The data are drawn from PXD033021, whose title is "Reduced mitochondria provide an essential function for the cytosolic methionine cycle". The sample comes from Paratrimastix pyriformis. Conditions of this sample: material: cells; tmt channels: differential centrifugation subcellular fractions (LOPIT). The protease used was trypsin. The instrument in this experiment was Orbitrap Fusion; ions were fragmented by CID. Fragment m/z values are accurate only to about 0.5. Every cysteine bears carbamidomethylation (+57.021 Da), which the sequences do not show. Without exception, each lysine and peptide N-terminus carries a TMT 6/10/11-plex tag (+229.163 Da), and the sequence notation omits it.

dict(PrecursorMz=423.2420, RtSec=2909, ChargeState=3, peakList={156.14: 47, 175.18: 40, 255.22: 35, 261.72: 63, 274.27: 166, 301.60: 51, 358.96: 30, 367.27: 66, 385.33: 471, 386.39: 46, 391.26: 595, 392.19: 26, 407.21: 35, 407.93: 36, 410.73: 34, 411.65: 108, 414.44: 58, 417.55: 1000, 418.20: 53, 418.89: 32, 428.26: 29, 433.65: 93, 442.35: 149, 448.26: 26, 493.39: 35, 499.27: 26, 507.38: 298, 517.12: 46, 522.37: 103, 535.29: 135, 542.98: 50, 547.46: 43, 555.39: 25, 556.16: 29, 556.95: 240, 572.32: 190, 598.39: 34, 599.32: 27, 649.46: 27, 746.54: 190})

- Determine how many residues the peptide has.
  Residues: 9.

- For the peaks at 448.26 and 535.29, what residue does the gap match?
  The gap is 87.03, which matches serine (S), residue mass 87.03.

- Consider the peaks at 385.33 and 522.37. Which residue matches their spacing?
  Here the gap is 137.04, a match for histidine (H) with its residue mass of 137.06.

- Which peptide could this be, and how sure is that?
  1. AFSPNHPIR (0.99)

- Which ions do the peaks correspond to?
  y1 = 175.18, y4++ = 261.72, y7+++ = 274.27, y3 = 385.33, y3 13C = 386.39, y7++ = 410.73, parent-H2O+++ = 417.55, b6++ = 442.35, b2 = 448.26, a3 = 507.38, y4 = 522.37, b3 = 535.29, b8++ = 547.46, b5 = 746.54

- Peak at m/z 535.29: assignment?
  Ion b3 is the peak at m/z 535.29: the first 3 residues (AFS), charge 1+.

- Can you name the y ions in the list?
  y1, y3, y4 and y7.

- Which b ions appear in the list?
  b2, b3, b5, b6 and b8.